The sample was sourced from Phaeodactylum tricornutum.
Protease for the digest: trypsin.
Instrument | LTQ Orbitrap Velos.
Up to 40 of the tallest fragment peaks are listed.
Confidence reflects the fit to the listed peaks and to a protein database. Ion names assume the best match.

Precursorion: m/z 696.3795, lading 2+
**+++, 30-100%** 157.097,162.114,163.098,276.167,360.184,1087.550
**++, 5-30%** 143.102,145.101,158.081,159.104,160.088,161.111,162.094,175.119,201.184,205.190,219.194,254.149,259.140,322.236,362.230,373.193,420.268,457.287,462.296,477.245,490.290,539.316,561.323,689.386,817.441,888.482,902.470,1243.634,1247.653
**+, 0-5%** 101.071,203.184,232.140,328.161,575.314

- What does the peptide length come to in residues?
  It contains 10 residues.

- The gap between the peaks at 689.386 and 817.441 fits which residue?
  The step is 128.055; glutamine (Q) has residue mass 128.059 and matches it.

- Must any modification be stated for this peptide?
  Yes, as follows: an iTRAQ 8-plex tag on the N-terminus and deamidation on N8.

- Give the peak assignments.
  y2: 276.167
y1: 175.119
b2: 490.290
b1: 362.230
b3: 561.323
y2-NH3: 259.140
y8: 902.470
b4: 689.386
b5: 817.441
a2: 462.296
b6: 888.482
internal-QAQ: 328.161
Imm-Q: 101.071
y5: 575.314

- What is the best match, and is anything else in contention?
  1. [iTRAQ8plex]-GQAQQALN[Deamidated]TR | 99%

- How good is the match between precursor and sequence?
  With a calculated m/z of 696.3808, the error comes to -1.9 ppm.

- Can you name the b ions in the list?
  b1, b2, b3, b4, b5 and b6.

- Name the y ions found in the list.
  y1, y2, y5 and y8.